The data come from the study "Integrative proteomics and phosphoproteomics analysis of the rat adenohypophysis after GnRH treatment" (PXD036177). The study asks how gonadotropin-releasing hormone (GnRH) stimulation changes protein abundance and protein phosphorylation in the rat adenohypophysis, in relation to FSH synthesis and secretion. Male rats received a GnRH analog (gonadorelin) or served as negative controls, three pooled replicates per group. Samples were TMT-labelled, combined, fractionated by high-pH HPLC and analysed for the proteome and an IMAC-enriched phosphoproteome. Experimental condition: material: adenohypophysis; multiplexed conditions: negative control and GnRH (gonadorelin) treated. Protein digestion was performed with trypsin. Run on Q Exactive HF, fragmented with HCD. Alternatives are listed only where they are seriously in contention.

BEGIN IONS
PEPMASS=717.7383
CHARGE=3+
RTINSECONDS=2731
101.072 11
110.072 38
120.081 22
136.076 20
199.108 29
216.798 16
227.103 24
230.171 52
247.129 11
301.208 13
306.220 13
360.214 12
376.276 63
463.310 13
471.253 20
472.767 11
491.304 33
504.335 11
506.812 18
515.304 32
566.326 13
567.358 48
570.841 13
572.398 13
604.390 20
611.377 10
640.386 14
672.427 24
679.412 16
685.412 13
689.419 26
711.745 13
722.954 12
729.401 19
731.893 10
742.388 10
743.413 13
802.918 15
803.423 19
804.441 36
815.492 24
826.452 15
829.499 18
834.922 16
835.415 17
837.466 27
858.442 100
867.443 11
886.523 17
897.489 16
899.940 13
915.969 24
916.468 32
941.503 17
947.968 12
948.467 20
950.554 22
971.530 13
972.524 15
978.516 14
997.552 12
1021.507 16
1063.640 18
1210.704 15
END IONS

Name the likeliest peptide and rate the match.
(tmt)-PGGLGPELLFHDGQQK(tmt) [0.99]

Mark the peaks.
[(376.276, "y1"), (504.335, "y2"), (689.419, "y4"), (804.441, "y5"), (941.503, "y6"), (471.253, "y6++"), (611.377, "b5"), (837.466, "b7"), (950.554, "b8"), (1063.640, "b9"), (1210.704, "b10"), (731.893, "b12++"), (101.072, "Imm-Q"), (110.072, "Imm-H"), (120.081, "Imm-F"), (230.171, "intact tag")]